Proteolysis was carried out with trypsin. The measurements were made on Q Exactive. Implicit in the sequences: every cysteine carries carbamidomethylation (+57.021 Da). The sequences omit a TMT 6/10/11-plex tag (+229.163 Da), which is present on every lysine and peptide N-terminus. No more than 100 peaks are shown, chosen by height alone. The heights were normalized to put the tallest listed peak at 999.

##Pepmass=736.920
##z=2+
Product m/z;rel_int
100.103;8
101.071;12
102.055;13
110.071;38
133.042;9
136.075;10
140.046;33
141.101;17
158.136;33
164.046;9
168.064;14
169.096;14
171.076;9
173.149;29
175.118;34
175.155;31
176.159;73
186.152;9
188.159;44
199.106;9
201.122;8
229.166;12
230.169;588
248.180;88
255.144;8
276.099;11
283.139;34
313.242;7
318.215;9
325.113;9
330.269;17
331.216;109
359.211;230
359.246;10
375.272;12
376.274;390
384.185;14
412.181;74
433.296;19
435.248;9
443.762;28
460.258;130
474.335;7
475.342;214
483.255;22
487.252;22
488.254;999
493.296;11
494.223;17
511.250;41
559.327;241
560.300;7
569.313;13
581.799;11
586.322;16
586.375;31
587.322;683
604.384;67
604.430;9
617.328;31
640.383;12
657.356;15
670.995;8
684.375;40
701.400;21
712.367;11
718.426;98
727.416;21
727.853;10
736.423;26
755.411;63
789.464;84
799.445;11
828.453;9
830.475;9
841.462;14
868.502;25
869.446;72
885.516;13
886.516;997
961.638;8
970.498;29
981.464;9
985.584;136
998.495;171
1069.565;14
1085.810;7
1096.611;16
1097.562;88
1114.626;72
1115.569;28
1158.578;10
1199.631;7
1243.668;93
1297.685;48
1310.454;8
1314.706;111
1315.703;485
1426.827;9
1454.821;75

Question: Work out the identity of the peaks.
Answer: 376.274 y1, 475.342 y2, 604.384 y3, 718.426 y4, 789.464 y5, 886.516 y6, 443.762 y6(2+), 985.584 y7, 493.296 y7(2+), 1114.626 y8, 359.211 b1, 488.254 b2, 587.322 b3, 684.375 b4, 755.411 b5, 869.446 b6, 998.495 b7, 1097.562 b8, 359.246 y1-NH3, 586.375 y3-H2O, 701.400 y4-NH3, 868.502 y6-H2O, 435.248 y6-NH3(2+), 1096.611 y8-H2O, 569.313 b3-H2O, 981.464 b7-NH3, 331.216 a1, 460.258 a2, 559.327 a3, 727.416 a5, 841.462 a6, 970.498 a7, 1069.565 a8, 141.101 int(PA-CO), 169.096 int(PA), 283.139 int(PAN), 412.181 int(PANE), 511.250 int(PANEV), 102.055 E immonium, 230.169 cleaved tag

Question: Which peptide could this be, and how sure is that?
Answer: EEVPANEVK, almost certain, 99%

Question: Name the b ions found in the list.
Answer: b1, b2, b3, b4, b5, b6, b7 and b8.

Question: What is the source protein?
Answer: Uncharacterized protein (NEMVEDRAFT_v1g243542, A7S8D5), residues 368 to 376.